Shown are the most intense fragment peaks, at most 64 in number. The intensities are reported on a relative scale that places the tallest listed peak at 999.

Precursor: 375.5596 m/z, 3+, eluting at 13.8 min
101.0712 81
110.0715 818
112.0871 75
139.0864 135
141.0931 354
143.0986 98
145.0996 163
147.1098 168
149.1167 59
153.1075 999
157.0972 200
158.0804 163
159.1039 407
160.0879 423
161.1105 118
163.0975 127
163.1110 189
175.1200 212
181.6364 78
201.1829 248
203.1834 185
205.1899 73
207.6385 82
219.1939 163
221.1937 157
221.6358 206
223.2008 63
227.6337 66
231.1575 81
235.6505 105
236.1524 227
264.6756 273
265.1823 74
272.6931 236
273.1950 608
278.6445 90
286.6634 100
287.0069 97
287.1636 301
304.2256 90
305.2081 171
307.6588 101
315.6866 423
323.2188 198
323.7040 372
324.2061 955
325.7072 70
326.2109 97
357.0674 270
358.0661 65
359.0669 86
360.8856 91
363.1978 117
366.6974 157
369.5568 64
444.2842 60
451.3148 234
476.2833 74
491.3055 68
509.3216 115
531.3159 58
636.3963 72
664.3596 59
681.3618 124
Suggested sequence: (itraq8)-RSTITSR (prob. 90%)
Modified residues: an iTRAQ 8-plex tag on the N-terminus
Formula: C39[13C]7H85N16[15N]O15
Explained intensity: 6%
Bond coverage: 4 of 6
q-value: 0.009
Assigned peaks: 175.1200 (y1); 363.1978 (y3); 231.1575 (b1^2); 112.0871 (immonium R-NH3); 476.2833 (y4); 369.5568 (precursor-H2O^3); 664.3596 (y6); 531.3159 (b2-NH3)

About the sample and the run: Material from Penaeus vannamei was analysed. Sample conditions: material: hepatopancreas; treatment: white spot syndrome virus infection; time: 12 h post infection. Cleaved with trypsin. The mass spectrometer was Q Exactive HF.